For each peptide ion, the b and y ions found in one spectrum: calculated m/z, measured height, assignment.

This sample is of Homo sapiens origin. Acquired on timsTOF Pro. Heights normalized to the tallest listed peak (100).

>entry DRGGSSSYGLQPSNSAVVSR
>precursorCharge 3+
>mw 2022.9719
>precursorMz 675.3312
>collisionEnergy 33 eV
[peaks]
1157.6273  15.52 = y11
1108.5018  7.76 = b11
980.4432  47.41 = b10
916.4847  63.77 = y9
867.3591  45.68 = b9
819.4319  27.59 = y8
810.3376  44.82 = b8
647.2744  58.64 = b7
560.2423  60.35 = b6
554.7545  85.35 = b11²⁺
434.1832  100.00 = b9²⁺
262.1510  81.88 = y2

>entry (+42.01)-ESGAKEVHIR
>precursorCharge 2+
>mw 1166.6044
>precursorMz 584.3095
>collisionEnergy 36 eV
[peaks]
993.5000  100.00 = b9
852.5050  56.40 = y7
781.4679  70.21 = y6
653.3729  67.04 = y5
515.2460  48.93 = b5
387.1510  72.36 = b4

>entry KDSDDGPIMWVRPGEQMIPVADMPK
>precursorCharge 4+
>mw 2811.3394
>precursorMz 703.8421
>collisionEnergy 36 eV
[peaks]
1126.5455  42.99 = b20²⁺
992.9939  20.36 = y17²⁺
971.9429  38.01 = b17²⁺
959.4139  21.72 = b9
906.4227  44.34 = b16²⁺
870.4753  22.62 = y8
842.3934  32.13 = b15²⁺
828.3734  27.61 = b8
757.3913  59.72 = y7
715.2893  37.11 = b7
700.8350  9.05 = b12²⁺
660.3385  29.86 = y6
618.2366  100.00 = b6
561.2701  4.98 = y5
561.2151  36.65 = b5
480.2106  50.24 = b9²⁺
379.1993  48.88 = y7²⁺
375.2061  36.21 = y3
309.6219  27.15 = b6²⁺
244.1656  54.74 = y2
244.1292  43.43 = b2

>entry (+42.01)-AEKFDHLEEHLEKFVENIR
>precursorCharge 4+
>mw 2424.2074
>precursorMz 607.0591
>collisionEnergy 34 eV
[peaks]
1278.5750  64.16 = b10
1141.5160  92.43 = b9
1034.5629  61.33 = y8
905.5203  17.92 = y7
824.9019  72.66 = b13²⁺
777.4254  79.25 = y6
771.8992  24.52 = y12²⁺
760.8544  48.12 = b12²⁺
696.3331  77.34 = b11²⁺
642.8566  92.43 = y10²⁺
639.7911  72.66 = b10²⁺
633.2878  85.84 = b5
630.3569  99.07 = y5
574.3271  57.57 = y9²⁺
531.2885  72.66 = y4
517.7851  74.51 = y8²⁺
453.2638  61.33 = y7²⁺
402.2459  53.76 = y3
385.6770  100.00 = b6²⁺

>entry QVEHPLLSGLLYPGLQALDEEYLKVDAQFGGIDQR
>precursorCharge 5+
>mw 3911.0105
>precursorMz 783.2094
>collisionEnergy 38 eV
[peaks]
1350.7416  11.11 = b12
1187.6783  55.57 = b11
1084.0370  20.51 = y19²⁺
1048.5184  93.16 = y18²⁺
991.9763  100.00 = y17²⁺
991.4955  47.85 = y9
961.5101  16.24 = b9
934.4629  59.81 = y16²⁺
869.9416  59.81 = y15²⁺
817.4567  53.86 = b7
792.3999  70.07 = y7
752.9116  93.16 = b14²⁺
704.3726  38.45 = b6
675.8745  74.37 = b12²⁺
645.3315  64.94 = y6
594.3428  85.45 = b11²⁺
531.2885  70.95 = y4
494.2358  66.65 = b4
481.2587  79.49 = b9²⁺
418.2045  76.07 = y3
303.1775  58.11 = y2

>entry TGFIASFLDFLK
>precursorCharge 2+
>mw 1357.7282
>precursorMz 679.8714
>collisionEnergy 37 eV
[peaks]
1200.6664  47.78 = y10
1053.5979  35.01 = y9
940.5139  85.01 = y8
869.4767  100.00 = y7
837.4505  20.56 = b8
782.4447  26.12 = y6
724.3665  11.11 = b7
635.3763  12.22 = y5
522.2922  46.66 = y4
490.2660  41.11 = b5
419.2289  17.77 = b4
407.2653  63.87 = y3
306.1448  82.76 = b3

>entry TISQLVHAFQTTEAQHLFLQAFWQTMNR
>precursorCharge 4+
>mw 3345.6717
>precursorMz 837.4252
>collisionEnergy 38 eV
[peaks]
1284.6262  72.41 = y21²⁺
1256.6528  53.71 = b22²⁺
1181.5520  19.40 = y9
1175.5735  58.20 = y19²⁺
1111.5442  56.74 = y18²⁺
1083.5708  55.22 = b19²⁺
1053.4934  20.15 = y8
1027.0287  57.47 = b18²⁺
1010.4965  47.75 = y16²⁺
982.4564  40.31 = y7
945.9752  38.79 = y15²⁺
835.3879  30.59 = y6
828.4230  87.30 = b15²⁺
649.3086  67.92 = y5
521.2501  59.72 = y4
491.7318  63.43 = y7²⁺
420.2024  42.53 = y3
418.1976  100.00 = y6²⁺
289.1619  66.41 = y2